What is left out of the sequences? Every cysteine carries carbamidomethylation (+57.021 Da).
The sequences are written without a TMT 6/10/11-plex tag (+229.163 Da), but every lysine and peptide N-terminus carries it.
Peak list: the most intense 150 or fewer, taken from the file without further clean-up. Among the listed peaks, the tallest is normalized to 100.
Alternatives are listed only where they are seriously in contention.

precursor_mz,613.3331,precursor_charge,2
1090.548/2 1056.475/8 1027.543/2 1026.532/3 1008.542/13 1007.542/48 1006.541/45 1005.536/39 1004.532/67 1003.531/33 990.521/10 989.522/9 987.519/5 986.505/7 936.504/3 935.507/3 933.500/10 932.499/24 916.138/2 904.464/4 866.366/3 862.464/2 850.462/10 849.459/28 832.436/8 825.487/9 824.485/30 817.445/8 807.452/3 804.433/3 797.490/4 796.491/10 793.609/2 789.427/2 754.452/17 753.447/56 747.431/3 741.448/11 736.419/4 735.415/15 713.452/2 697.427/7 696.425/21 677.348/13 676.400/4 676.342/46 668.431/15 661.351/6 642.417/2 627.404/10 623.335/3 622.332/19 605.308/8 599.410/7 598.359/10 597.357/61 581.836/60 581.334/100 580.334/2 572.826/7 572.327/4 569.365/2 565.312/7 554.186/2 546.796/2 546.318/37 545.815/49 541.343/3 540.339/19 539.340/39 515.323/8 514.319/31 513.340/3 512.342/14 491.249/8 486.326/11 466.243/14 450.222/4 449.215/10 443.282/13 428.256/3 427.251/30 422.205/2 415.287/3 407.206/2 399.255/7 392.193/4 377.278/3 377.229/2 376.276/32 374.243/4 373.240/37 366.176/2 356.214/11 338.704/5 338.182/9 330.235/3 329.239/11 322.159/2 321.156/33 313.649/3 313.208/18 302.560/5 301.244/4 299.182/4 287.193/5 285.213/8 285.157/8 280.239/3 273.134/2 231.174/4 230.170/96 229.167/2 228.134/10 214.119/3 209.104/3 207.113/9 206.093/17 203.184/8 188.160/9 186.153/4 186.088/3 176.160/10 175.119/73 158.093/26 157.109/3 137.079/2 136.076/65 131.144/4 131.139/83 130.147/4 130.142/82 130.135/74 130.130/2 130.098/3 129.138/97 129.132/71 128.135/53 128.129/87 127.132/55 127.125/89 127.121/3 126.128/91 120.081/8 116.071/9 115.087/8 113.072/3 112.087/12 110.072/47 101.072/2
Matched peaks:
y1 +R 175.12
y2 +Y 338.18
y4 +GA 466.24
y5 +V 565.31
y6 +G 622.33
y7 +L 735.42
y8 +N 849.46
b2 +M(+15.99)N 491.25
b4 +LG 661.35
b6 +VG 817.45
y1-18 157.11
y1-17 158.09
y2-17 321.16
y3-17 392.19
y4-17 449.22
y6-17 605.31
y8-17 832.44
b2-64 427.25
b4-64 597.36
b5-64 696.43
b6-64 753.45
b7-64 824.49
precursor-64^2 581.33
internal GVG 214.12
internal VGA 228.13
internal NLG 285.16
immonium R-17 112.09
immonium Y 136.08
cleaved tag 230.17
reporter ion 126.13
reporter ion 127.12
reporter ion 127.13
reporter ion 127.13
reporter ion 128.13
reporter ion 128.14
reporter ion 129.13
reporter ion 129.14
reporter ion 130.13
reporter ion 130.14
reporter ion 130.14
reporter ion 130.15
reporter ion 131.14
reporter ion 131.14
immonium Y M+1 137.08
cleaved tag M+1 231.17
y2-17 M+1 322.16
b2-64 M+1 428.26
y4-17 M+1 450.22
precursor-64^2 M+1 581.84
b4-64 M+1 598.36
y6 M+1 623.34
b5-64 M+1 697.43
y7 M+1 736.42
b6-64 M+1 754.45
b7-64 M+1 825.49
y8 M+1 850.46
Best candidate: M(+15.99)NLGVGAYR (secure, 99%)
Molecular formula: C50[13C]4H89N14[15N]O15S
Precursor error: +2.3 ppm
Matched intensity: 62%
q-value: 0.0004
Protein: Aspartate aminotransferase, mitochondrial (Got2, P05202)
Residues: 60-68
Taxon: Mus musculus
Stretches of unproven order: none

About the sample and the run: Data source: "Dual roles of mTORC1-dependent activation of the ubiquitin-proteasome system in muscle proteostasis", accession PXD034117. Source species: Mus musculus. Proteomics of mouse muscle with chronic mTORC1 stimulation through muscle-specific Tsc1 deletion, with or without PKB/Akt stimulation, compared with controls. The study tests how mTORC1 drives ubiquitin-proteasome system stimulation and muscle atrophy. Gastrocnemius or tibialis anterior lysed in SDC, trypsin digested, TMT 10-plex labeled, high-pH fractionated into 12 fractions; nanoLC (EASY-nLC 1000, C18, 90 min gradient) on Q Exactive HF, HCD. The sample: material: skeletal muscle. Proteins were subjected to digestion with trypsin. Measurements were performed with Q Exactive HF as the instrument.